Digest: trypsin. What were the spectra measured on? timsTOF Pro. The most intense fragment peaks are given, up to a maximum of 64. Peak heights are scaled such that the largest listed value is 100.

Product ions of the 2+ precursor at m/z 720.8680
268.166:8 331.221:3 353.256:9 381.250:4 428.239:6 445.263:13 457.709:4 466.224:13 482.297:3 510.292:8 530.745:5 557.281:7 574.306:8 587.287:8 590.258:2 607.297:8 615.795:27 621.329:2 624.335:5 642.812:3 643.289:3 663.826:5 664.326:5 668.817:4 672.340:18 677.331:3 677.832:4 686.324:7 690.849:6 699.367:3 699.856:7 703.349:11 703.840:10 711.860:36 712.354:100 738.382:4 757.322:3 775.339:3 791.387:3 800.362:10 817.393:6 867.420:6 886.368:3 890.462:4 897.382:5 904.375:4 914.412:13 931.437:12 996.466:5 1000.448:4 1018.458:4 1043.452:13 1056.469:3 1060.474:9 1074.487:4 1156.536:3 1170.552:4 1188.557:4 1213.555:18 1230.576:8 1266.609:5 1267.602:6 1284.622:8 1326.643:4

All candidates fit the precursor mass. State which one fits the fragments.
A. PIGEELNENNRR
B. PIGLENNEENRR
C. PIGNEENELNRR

B, namely PIGLENNEENRR. b and y ions matched to peaks: 9 for A, 21 for B and 9 for C.

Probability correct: 99%
Assigned peaks: 712.354 [parent-NH3^2], 711.860 [parent-H2O^2], 615.795 [y10^2], 672.340 [y11^2], 1213.555 [y10-NH3], 445.263 [y3], 914.412 [y7-NH3], 1043.452 [y8-NH3], 466.224 [y7^2], 931.437 [y7], 703.349 [y5], 800.362 [y6-NH3], 1060.474 [y8], 353.256 [a4], 268.166 [b3], 574.306 [y4], 510.292 [b5], 587.287 [y9^2], 1230.576 [y10], 686.324 [y5-NH3], 557.281 [y4-NH3], 428.239 [y3-NH3], 1267.602 [b11 isotope], 817.393 [y6], 867.420 [b8], 664.326 [y11-NH3^2 isotope], 530.745 [y8^2], 996.466 [b9], 663.826 [y11-NH3^2], 1266.609 [b11], 624.335 [b6], 381.250 [b4], 738.382 [b7], 1326.643 [y11-NH3], 457.709 [y7-NH3^2], 482.297 [a5], 1156.536 [y9-NH3], 331.221 [y2]